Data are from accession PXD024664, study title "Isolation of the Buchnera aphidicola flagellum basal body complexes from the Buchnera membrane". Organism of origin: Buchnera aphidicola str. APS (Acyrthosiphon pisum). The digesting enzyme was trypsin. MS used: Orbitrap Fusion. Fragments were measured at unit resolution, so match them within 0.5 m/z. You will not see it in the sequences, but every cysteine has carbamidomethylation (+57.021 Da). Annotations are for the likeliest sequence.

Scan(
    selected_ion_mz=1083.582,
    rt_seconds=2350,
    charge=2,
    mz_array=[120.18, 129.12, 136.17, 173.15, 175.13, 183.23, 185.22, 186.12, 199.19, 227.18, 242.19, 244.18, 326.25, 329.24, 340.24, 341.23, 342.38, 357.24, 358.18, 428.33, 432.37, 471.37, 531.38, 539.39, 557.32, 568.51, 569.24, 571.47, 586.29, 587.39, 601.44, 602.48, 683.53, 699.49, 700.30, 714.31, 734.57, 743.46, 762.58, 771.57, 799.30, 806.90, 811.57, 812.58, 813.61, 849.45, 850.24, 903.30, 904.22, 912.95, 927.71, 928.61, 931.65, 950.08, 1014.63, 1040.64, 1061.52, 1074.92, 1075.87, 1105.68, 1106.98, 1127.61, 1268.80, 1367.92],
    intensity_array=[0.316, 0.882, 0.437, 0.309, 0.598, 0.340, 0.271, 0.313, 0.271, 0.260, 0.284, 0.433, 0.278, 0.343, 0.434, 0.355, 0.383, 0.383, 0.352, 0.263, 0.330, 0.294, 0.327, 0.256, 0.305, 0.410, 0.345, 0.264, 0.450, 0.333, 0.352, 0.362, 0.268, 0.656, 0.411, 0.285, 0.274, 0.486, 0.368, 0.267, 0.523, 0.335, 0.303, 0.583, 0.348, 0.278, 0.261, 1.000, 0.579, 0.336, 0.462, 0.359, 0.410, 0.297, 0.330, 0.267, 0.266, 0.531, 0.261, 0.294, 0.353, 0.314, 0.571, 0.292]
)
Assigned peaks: y1 +R at 175.13, y7 at 699.49, y8 +I at 812.58, y9 +D at 927.71, y10 +I at 1040.64, y12 +NN at 1268.80, y13 +V at 1367.92, b4 at 471.37, b5 +D at 586.29, b7 +NV at 799.30, b3-H2O at 340.24, b6-NH3 at 683.53, a7 at 771.57, prec-H2O²⁺ at 1074.92, y8+i at 813.61
Sequence: KNDIDNVVNNIDIGGPTLVR 0.99
Mods: none
Molecular formula: C92H156N28O32
Monoisotopic mass: 2165.1440 Da
Backbone bonds with an ion: 9 of 19
Protein match: Bifunctional purine biosynthesis protein PurH (purH, P57143)
Position in protein: 116-135